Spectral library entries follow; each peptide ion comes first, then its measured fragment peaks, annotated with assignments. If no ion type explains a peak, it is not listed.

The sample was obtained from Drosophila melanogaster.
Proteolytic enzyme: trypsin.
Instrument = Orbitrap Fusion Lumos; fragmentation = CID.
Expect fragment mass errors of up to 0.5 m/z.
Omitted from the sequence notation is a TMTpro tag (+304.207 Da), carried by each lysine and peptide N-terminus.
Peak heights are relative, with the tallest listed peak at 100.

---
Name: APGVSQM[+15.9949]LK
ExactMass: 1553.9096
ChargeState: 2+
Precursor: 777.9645
Mz: [348.28, 376.27, 377.12, 451.34, 564.42, 590.48, 629.41, 711.36, 716.42, 768.99, 844.47, 926.57, 927.53, 991.51, 1104.63, 1179.68, 1180.65]
relInt: [15, 72, 6, 19, 8, 28, 16, 8, 4, 21, 6, 17, 5, 4, 14, 100, 22]
label: ["a1", "b1", "b1 isotope", "y1", "y2", "y8++", "b4", "y3", "b5", "precursor-H2O++", "b6", "y5", "y5 isotope", "b7", "b8", "y8", "y8 isotope"]
Estimated confidence: 0.99